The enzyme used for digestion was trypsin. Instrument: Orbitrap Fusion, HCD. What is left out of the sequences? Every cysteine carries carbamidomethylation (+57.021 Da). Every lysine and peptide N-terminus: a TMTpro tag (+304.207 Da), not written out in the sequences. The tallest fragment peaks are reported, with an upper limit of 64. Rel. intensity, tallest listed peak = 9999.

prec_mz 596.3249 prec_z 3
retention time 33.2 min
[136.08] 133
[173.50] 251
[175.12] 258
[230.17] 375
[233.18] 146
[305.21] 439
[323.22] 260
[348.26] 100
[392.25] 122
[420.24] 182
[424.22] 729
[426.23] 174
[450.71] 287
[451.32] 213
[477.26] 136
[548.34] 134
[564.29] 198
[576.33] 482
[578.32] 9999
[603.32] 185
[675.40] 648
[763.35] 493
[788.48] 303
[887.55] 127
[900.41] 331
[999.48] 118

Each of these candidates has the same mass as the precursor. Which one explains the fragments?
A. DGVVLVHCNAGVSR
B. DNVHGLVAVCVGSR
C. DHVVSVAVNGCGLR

Option A.

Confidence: 0.99
Peak identities: 175.12 is y1, 305.21 is whole tag, 392.25 is a1, 420.24 is b1, 450.71 is y8++, 477.26 is b2, 548.34 is a3, 576.33 is b3, 603.32 is y6, 675.40 is b4, 763.35 is y7, 788.48 is b5, 887.55 is b6, 900.41 is y8, 999.48 is y9